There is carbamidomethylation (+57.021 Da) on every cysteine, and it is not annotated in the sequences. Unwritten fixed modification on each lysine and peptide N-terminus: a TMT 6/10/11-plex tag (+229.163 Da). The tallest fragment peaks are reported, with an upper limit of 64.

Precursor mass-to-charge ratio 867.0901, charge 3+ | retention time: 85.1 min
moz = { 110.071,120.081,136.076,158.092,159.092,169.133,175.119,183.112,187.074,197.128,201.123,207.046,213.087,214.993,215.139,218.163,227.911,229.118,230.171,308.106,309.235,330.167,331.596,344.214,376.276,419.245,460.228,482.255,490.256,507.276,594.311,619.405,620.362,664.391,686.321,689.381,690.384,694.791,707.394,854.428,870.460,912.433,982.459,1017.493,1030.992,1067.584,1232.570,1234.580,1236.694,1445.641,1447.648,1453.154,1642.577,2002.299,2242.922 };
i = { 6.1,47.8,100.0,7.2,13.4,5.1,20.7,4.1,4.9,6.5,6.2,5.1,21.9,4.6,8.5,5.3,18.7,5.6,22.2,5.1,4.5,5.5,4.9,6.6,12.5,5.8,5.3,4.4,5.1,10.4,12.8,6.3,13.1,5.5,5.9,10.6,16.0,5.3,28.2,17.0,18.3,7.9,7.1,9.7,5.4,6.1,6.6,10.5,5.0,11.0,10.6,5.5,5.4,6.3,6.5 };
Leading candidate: NYLSYLTAPDYSAFETDIMR
Match confidence: probable, 90%
Modified residues: only the fixed ones
Elemental formula: C115[13C]4H176N25[15N]O37S
Calculated mass: 2598.2515 Da
Precursor neutral mass: 2598.248 Da
Residues the ladder does not order: L6-D10, Y11-S12, A13-D17, I18-M19
Ions assigned: y1 = 175.119, y3 = 419.245, y8 = 982.459, y10 = 1232.570, b1 = 344.214, b2 = 507.276, b3 = 620.362, b4 = 707.394, b5 = 870.460, y1-NH3 = 158.092, b2-NH3 = 490.256, b4-H2O = 689.381, int. LS-H2O = 183.112, int. LT-H2O = 197.128, int. LS = 201.123, int. PD = 213.087, int. LT = 215.139, int. DI = 229.118, int. TDI = 330.167, imm. F = 120.081, imm. Y = 136.076, whole tag = 230.171

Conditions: The sample comes from Homo sapiens. Sample conditions: strain: HEK293; material: cell lysate; treatment: anti-myc co-immunoprecipitation (PMP22 bait); extract: anti-myc immunoprecipitate; method: TMT 6-plex, MudPIT LC-MS/MS. Cleaved with trypsin. Fragmented using HCD.